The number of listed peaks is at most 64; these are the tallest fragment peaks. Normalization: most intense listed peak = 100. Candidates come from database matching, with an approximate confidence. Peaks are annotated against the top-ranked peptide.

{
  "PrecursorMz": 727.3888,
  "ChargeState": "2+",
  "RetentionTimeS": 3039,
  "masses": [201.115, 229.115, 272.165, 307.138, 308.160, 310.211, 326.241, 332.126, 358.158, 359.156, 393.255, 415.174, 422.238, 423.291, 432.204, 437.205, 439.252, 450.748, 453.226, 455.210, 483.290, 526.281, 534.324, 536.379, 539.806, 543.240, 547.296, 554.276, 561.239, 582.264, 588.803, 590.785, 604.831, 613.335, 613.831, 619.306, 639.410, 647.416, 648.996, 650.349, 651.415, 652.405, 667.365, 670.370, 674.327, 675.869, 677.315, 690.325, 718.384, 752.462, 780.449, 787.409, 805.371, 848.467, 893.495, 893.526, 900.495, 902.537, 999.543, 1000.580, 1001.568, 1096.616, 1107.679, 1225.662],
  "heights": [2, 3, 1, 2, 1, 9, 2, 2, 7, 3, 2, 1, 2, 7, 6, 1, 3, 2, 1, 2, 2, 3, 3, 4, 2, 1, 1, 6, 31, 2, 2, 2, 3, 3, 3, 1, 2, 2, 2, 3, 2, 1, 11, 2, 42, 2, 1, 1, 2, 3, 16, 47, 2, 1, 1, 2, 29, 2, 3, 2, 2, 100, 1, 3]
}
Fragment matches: 1096.616: y9; 787.409: y6; 674.327: y5; 561.239: y4; 900.495: y7; 780.449: b7; 667.365: b6; 310.211: int PVL; 423.291: int PVLL; 358.158: b3; 432.204: y3; 554.276: b5; 536.379: int PVLLI; 613.831: y10^2+ iso1; 613.335: y10^2+; 229.115: b2; 604.831: y10-NH3^2+; 439.252: int LEPV; 526.281: a5; 1225.662: y10; 326.241: int VLL; 893.526: b8; 539.806: y9-H2O^2+; 718.384: precursor-H2O^2+; 450.748: y7^2+; 455.210: b4; 543.240: y4-H2O; 415.174: y3-NH3; 437.205: b4-H2O
Best match: DLEPVLLIEC(cam)PR (very strong, 99%)
PTMs: carbamidomethylation on C10
Calculated monoisotopic mass: 1452.7647 Da
Precursor error: -1.1 ppm
Matched intensity: 84%
Bond coverage: 8 of 11
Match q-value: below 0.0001
Species: Caulobacter vibrioides
Specificity: one end was not made by the enzyme

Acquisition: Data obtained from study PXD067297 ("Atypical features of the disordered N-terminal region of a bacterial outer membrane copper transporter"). The sample is from Caulobacter vibrioides NA1000. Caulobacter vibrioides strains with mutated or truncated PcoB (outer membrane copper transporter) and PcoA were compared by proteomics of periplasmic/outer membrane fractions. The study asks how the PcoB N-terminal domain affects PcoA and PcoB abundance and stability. Recorded for this sample: strain: NA1000; medium: PYE. Protease for the digest: trypsin. Instrument | timsTOF Pro.